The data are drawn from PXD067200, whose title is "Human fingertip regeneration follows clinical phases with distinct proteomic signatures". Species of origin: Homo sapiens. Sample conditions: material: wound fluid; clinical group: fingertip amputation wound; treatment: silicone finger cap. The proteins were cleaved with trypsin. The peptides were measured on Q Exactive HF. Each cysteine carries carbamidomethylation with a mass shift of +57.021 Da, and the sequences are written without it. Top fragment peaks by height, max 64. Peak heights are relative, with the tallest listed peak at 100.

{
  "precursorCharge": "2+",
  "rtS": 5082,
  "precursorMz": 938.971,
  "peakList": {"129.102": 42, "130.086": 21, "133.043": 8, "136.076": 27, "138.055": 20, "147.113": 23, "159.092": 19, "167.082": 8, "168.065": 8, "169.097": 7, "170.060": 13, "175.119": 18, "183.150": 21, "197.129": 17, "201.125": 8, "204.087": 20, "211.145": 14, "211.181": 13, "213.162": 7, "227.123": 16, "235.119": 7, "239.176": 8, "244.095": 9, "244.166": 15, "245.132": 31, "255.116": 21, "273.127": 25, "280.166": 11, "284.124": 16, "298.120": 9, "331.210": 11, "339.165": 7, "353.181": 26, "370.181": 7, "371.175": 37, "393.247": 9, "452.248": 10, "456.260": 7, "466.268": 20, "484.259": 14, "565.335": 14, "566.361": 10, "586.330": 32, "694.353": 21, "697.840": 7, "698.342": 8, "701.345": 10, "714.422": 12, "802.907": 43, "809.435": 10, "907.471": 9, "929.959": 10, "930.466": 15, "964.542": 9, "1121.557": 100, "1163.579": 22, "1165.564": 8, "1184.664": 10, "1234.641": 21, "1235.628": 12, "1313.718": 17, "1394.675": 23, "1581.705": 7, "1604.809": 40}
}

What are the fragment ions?
immonium C(cam) (133.04), immonium Y (136.08), y1 (175.12), a2 (245.13), b2-H2O (255.12), b2 (273.13), y3 (331.21), b3 (370.18), int PIC (371.18), int PICL (484.26), y6 (694.35), y12++ (697.84), y12++ isotope (698.34), y14++ (802.91), p-H2O++ (929.96), p-H2O++ isotope (930.47), y10 (1121.56), b10-H2O (1165.56), y11 (1234.64), y12 (1394.68), y14 (1604.81)

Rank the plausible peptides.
{"[Delta:H(2)C(2)]-VM[Oxidation]PICLPSKDYAEVGR": "fairly high"}

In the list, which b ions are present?
b2 and b3.

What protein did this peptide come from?
Haptoglobin (HP, P00738), residues 262 to 277.

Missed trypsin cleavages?
Cleavage was missed after K9, for a total of 1.

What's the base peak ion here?
The peak at m/z 1121.557 belongs to y10, i.e. the last 10 residues (PSKDYAEVGR), charge 1+.